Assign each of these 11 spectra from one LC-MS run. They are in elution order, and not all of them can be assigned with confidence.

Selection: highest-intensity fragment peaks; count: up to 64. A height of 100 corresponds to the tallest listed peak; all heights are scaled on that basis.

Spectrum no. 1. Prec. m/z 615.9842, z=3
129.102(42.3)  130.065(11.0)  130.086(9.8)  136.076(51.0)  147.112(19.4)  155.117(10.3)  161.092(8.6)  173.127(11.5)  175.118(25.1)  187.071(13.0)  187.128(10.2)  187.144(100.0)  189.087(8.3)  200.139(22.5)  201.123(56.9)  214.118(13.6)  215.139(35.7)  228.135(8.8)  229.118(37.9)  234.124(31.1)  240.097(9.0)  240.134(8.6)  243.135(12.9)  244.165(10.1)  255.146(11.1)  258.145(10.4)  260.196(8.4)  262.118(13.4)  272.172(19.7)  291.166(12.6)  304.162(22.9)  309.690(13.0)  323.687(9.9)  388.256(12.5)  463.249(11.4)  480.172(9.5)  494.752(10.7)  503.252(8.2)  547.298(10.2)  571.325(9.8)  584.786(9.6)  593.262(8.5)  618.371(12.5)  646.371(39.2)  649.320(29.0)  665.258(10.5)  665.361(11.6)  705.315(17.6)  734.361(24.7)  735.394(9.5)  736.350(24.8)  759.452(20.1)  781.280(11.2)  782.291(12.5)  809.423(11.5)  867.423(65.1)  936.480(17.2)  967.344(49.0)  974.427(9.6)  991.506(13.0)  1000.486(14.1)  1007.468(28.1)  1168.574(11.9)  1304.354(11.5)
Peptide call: IPAHQVLYSTSGETASGK
ID confidence: 90%
PTMs: none
Precursor error: +2.1 ppm
Peak identities: y1 +K 147.112; y3 +SG 291.166; y5 +TA 463.249; y7 +GE 649.320; y8 +S 736.350; b5 547.298; b6 +V 646.371; b6 2+ 323.687; b7 +L 759.452; y1-H2O 129.102; y1-NH3 130.086; b14-NH3 2+ 734.361; a6 618.371; imm(Y) 136.076

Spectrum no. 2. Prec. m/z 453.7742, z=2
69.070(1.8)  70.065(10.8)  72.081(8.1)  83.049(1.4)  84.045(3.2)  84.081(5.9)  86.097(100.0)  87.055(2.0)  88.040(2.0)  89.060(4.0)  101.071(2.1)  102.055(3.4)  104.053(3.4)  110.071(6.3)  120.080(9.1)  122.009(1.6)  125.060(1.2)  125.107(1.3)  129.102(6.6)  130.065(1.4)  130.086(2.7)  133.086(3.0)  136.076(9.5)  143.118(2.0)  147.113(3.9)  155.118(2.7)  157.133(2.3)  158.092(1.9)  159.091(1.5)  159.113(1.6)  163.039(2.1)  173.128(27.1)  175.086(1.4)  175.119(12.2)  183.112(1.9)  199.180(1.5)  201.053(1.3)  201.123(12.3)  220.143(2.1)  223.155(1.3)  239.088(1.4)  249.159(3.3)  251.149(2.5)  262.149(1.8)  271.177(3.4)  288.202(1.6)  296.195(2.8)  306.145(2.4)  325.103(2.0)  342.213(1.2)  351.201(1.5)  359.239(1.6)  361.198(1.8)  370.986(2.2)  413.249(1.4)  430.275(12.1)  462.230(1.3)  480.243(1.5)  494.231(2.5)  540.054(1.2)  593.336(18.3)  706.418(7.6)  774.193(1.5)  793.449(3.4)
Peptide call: LSIYAALR
ID confidence: 99%
PTMs: none
Precursor error: +0.4 ppm
Peak identities: y1 +R 175.119; y2 +L 288.202; y3 +A 359.239; y4 +A 430.275; y5 +Y 593.336; y6 +I 706.418; y7 +S 793.449; b2 +LS 201.123; y1-NH3 158.092; y2-NH3 271.177; y3-NH3 342.213; y4-NH3 413.249; b2-H2O 183.112; b3-H2O 296.195; a2 173.128; YAA internal 306.145; imm(L/I) 86.097; imm(Y) 136.076

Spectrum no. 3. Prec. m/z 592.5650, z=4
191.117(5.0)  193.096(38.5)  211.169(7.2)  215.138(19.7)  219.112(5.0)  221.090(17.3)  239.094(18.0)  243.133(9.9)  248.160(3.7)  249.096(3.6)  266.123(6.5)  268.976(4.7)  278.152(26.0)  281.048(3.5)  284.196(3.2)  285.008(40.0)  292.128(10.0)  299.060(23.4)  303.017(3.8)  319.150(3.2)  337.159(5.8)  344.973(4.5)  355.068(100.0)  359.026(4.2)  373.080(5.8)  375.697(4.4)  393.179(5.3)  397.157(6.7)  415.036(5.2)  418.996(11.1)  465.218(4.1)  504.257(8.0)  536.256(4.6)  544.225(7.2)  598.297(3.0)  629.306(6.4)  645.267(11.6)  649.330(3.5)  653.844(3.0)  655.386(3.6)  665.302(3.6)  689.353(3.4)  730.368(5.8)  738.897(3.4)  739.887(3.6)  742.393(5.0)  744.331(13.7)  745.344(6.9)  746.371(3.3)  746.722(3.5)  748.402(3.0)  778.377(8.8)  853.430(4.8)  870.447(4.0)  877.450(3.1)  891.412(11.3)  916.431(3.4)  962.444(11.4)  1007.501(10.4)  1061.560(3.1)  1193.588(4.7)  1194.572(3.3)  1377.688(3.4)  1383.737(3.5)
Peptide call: LEAQHQALVALWHQLHVDMK
ID confidence: 99%
PTMs: none
Precursor error: -0.4 ppm
Peak identities: y2 +MK 278.152; y3 +D 393.179; y5 +HV 629.306; y6 +L 742.393; y7 +Q 870.447; y8 +H 1007.501; y8 2+ 504.257; y9 +W 1193.588; y10 2+ +L 653.844; y11 +A 1377.688; y11 2+ 689.353; y12 2+ +V 738.897; b2 +LE 243.133; b7 778.377; b10 +LVA 1061.560; y7-NH3 853.430; y12-NH3 2+ 730.368; a2 215.138; ALV internal 284.196; AQH internal 337.159; AQHQ internal 465.218

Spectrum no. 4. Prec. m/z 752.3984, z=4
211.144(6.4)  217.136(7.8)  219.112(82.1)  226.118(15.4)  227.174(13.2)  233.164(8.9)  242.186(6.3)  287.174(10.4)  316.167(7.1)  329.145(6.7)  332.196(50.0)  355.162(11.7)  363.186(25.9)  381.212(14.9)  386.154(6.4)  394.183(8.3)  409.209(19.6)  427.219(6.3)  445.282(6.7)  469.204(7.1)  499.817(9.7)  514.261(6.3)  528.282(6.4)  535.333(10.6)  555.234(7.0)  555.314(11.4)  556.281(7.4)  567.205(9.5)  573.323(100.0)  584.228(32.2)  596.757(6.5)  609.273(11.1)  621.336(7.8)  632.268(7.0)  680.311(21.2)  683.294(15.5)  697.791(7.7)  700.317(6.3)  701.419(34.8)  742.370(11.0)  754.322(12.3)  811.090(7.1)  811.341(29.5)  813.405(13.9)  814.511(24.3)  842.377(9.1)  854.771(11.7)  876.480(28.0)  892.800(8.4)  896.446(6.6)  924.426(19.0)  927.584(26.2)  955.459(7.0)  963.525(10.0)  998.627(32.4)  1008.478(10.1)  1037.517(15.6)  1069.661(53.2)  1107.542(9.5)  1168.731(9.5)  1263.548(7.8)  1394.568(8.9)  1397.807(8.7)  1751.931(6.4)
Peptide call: AFLLMASQHQQPQENDVAALLKPISEK
ID confidence: 99%
PTMs: none
Precursor error: +0.0 ppm
Peak identities: y3 +SEK 363.186; y5 +PI 573.323; y6 +K 701.419; y7 +L 814.511; y8 +L 927.584; y9 +A 998.627; y9 2+ 499.817; y10 +A 1069.661; y10 2+ 535.333; y11 +V 1168.731; y13 +ND 1397.807; y16 +PQE 1751.931; y16 2+ 876.480; y22 3+ 811.090; y23 3+ +M 854.771; b2 +AF 219.112; b3 +L 332.196; b4 +L 445.282; y5-H2O 555.314; PI internal 211.144; QP internal 226.118; LL internal 227.174; LK internal 242.186; LMA internal 316.167; NDV internal 329.145; PQE internal 355.162; QHQ internal 394.183; PISE internal 427.219; PQEN internal 469.204; PQEND internal 584.228

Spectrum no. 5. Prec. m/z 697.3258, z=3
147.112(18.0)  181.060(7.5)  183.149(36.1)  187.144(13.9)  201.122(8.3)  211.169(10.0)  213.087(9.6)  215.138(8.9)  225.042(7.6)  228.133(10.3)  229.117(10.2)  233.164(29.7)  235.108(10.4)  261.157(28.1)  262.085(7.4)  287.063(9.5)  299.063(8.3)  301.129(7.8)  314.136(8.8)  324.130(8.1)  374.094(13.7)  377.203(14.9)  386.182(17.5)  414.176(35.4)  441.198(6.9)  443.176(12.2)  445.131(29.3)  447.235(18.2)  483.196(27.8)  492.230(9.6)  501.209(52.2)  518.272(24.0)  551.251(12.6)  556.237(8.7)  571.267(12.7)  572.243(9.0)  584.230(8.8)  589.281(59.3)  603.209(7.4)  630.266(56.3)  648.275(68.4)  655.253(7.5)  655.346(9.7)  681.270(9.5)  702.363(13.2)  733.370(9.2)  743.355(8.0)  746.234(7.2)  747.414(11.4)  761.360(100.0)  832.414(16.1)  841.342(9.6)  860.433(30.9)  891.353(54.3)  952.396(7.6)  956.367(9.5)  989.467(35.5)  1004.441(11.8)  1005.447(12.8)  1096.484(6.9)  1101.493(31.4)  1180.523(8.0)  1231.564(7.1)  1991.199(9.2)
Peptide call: [+42.0106]-AYHSFLVEPISC[+45.9877]HAWNK
ID confidence: 90%
Peak identities: y1 +K 147.112; y2 +N 261.157; y3 +W 447.235; y4 +A 518.272; y7 +SC[+45.9877]H 891.353; y8 +I 1004.441; y9 +P 1101.493; y9 2+ 551.251; b3 +[+42.0106]-AYH 414.176; b4 +S 501.209; b5 +F 648.275; b6 +L 761.360; b7 +V 860.433; b8 +E 989.467; b4-H2O 483.196; b5-H2O 630.266; b6-H2O 743.355; a3 386.182; IS internal 201.122; VE internal 229.117; SF internal 235.108; C[+45.9877]H internal 287.063; YH internal 301.129; SC[+45.9877]H internal 374.094; SC[+45.9877]HA internal 445.131; PISC[+45.9877]H internal 584.230; y8 iso1 1005.447

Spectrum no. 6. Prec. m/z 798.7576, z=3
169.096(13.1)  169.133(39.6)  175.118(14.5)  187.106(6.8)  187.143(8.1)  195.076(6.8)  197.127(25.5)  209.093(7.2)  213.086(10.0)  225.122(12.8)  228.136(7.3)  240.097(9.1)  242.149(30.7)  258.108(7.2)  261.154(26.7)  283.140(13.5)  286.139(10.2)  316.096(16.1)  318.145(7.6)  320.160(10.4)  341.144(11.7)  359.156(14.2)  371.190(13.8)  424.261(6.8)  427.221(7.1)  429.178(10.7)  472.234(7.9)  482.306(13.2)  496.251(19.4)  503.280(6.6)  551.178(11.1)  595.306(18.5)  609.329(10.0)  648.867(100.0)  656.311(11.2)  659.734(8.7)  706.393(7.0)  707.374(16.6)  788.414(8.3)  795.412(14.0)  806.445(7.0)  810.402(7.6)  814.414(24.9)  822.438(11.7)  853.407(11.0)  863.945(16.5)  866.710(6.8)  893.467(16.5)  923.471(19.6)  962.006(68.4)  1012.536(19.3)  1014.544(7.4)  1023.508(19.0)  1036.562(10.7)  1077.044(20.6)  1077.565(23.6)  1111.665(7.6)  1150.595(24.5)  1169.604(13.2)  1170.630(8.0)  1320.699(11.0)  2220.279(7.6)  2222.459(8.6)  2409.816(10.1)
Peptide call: IQETPVVSEDPVISLC[+45.9877]RPPLR
ID confidence: 90%
Peak identities: y1 +R 175.118; y4 +PPL 482.306; y11 2+ 648.867; y12 2+ +D 706.393; y14 2+ +SE 814.414; y15 2+ +V 863.945; y17 2+ +PV 962.006; y18 2+ +T 1012.536; y19 2+ +E 1077.044; b2 +IQ 242.149; b3 +E 371.190; b4 +T 472.234; b2-NH3 225.122; QET-H2O internal 341.144; QET internal 359.156

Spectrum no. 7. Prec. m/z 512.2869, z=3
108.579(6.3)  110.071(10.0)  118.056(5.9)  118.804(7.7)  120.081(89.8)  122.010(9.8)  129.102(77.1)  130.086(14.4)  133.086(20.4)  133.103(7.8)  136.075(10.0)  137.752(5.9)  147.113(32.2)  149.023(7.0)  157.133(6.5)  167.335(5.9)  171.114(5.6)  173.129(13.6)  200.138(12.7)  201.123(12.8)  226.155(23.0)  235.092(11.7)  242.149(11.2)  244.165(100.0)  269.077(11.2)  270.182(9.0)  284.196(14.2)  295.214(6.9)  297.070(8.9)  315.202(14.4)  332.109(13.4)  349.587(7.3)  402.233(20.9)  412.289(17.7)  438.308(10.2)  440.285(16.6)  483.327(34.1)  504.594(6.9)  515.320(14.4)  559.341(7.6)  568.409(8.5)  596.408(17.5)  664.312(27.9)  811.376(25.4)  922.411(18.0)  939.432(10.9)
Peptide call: AKIGLIQFC[+45.9877]LSAPK
ID confidence: 90%
Peak identities: y1 +K 147.113; y2 +P 244.165; y3 +A 315.202; y4 +S 402.233; y5 +L 515.320; y6 +C[+45.9877] 664.312; y7 +F 811.376; y8 +Q 939.432; b2 +AK 200.138; b5 +IGL 483.327; b6 +I 596.408; y1-H2O 129.102; y1-NH3 130.086; y2-H2O 226.155; y8-NH3 922.411; b3-H2O 295.214; LS-CO internal 173.129; LS internal 201.123; IQ internal 242.149; FC[+45.9877]-CO internal 269.077; IGL internal 284.196; FC[+45.9877] internal 297.070; KIGL internal 412.289; imm(F) 120.081

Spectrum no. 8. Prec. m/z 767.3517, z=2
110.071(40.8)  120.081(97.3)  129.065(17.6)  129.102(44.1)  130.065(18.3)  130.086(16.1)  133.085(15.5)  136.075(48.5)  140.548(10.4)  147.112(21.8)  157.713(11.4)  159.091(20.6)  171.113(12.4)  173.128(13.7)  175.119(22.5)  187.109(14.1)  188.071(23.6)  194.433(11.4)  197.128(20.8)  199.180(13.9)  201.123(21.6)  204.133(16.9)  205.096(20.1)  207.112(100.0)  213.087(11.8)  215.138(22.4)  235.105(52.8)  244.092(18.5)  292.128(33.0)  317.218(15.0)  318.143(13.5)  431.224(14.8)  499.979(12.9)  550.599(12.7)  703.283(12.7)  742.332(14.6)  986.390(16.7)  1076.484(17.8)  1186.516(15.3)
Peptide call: SFLTVEDC[+45.9877]FELGK
ID confidence: 90%
Peak identities: y1 +K 147.112; y2 +G 204.133; y3 +L 317.218; y6 +C[+45.9877]FE 742.332; y8 +ED 986.390; y10 +TV 1186.516; b2 +SF 235.105; y1-H2O 129.102; y1-NH3 130.086; y2-NH3 187.109; b4-H2O 431.224; a2 207.112; LG internal 171.113; TV-CO internal 173.128; LT-H2O internal 197.128; TV internal 201.123; LT internal 215.138; imm(F) 120.081

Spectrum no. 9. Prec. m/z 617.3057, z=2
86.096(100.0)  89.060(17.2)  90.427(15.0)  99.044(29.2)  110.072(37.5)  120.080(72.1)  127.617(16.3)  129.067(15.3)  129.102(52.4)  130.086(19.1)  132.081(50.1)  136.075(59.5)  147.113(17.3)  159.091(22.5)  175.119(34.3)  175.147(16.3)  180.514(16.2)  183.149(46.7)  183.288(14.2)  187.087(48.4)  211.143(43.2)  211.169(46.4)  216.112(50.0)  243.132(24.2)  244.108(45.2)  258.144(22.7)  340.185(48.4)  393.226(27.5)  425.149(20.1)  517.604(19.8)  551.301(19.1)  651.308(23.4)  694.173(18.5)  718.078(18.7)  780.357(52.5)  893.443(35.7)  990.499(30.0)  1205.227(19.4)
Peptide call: GWPLELLC[+45.9877]EK
ID confidence: 90%
Peak identities: y1 +K 147.113; y3 +C[+45.9877]E 425.149; y5 +LL 651.308; y6 +E 780.357; y7 +L 893.443; y8 +P 990.499; b2 +GW 244.108; y1-H2O 129.102; y1-NH3 130.086; y2-H2O 258.144; a2 216.112; PLE internal 340.185; imm(L/I) 86.096; imm(W) 159.091

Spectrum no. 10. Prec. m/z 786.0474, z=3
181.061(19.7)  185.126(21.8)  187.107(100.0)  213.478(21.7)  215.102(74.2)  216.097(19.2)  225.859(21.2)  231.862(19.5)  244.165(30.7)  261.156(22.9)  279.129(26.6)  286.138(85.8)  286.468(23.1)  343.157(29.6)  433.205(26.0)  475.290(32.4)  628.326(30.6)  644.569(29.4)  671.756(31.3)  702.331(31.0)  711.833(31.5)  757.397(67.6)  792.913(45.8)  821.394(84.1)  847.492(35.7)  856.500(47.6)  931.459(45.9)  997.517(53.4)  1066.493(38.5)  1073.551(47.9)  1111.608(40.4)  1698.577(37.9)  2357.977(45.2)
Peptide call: DVAFVTMLNDIAASSPSAM(ox)PFR
ID confidence: 60%
Alternative assignments: something unlisted (prob. 40%)
Peak identities: y7 821.394; y10 +ASS 1066.493; b2 +DV 215.102; b3 +A 286.138; b4 +F 433.205; y7-CH4SO 757.397; y9-CH4SO 931.459; a2 187.107; LND internal 343.157

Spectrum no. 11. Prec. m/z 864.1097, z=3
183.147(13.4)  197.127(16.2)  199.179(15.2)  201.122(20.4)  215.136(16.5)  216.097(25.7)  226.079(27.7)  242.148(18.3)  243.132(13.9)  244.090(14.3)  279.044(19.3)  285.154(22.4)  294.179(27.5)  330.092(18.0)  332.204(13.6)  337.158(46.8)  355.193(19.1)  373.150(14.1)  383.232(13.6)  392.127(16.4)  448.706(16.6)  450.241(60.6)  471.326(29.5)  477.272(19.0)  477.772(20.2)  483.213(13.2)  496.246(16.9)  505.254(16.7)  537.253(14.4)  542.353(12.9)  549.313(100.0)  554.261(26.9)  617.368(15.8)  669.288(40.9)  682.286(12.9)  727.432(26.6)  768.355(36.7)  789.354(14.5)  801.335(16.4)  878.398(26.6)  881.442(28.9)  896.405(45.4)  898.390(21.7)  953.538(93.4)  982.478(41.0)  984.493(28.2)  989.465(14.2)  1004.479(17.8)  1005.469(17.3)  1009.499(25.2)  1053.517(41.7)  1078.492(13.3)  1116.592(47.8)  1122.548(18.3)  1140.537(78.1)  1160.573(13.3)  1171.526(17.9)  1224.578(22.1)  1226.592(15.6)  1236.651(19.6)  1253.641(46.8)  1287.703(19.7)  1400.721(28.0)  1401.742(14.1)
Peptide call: AQHIVPC[+45.9877]TISQLLSATLVDEMFK
ID confidence: 90%
Peak identities: y2 +FK 294.179; y4 +EM 554.261; y5 +D 669.288; y6 +V 768.355; y7 +L 881.442; y8 +T 982.478; y9 +A 1053.517; y11 +LS 1253.641; b3 +AQH 337.158; b4 +I 450.241; b5 +V 549.313; b8 +PC[+45.9877]T 896.405; b8 2+ 448.706; b9 +I 1009.499; b9 2+ 505.254; b11 +SQ 1224.578; y10-H2O 1122.548; b8-H2O 878.398; b9-H2O 2+ 496.246; b10-H2O 1078.492; b21-NH3 2+ 1140.537; VP internal 197.127; IS internal 201.122; TI internal 215.136; SQ internal 216.097; QL internal 242.148

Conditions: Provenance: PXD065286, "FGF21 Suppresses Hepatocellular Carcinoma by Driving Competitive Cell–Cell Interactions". Sample organism: Canis lupus familiaris. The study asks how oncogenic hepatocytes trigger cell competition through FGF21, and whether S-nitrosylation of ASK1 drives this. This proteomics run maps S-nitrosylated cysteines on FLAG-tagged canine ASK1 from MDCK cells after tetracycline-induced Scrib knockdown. Conditions of this sample: strain: MDCK; material: cells; genotype: FLAG-tagged ASK1 stable expression with tetracycline-inducible Scrib shRNA; extract: biotin switch, anti-FLAG immunoprecipitation of ASK1, trypsin digest. Digestion was done with trypsin. The experiment used Q Exactive as its mass spectrometer.